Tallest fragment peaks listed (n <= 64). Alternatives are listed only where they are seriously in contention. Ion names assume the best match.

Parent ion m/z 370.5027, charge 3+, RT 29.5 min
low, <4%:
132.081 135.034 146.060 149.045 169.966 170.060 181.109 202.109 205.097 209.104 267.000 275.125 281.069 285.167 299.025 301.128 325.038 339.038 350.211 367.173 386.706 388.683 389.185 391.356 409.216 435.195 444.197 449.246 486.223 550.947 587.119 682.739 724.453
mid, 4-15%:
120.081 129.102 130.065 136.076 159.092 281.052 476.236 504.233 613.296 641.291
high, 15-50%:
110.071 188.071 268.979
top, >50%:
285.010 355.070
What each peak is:
* 205.097 = y1 +W
* 209.104 = b2 +HA
* 367.173 = b4 +TG
* 504.233 = b5 +H
* 641.291 = b6 +H
* 486.223 = b5-H2O
* 444.197 = b8-H2O 2+
* 181.109 = a2
* 476.236 = a5
* 613.296 = a6
* 110.071 = immonium H
* 136.076 = immonium Y
* 159.092 = immonium W
Putative peptide: HATGHHYTW, 99%
Calculated monoisotopic mass: 1108.4839 Da
Precursor mass error: +2.2 ppm
Intensity explained: 21%
Cleavages seen: 5 of 8
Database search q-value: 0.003
Species: Homo sapiens
Stretches of unproven order: H1-A2, T3-G4, Y7-T8

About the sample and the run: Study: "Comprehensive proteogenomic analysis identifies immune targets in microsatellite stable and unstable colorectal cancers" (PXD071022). This one is from Homo sapiens. Data were acquired on peptides that had not been treated with a protease. Spectra were acquired on Orbitrap Ascend.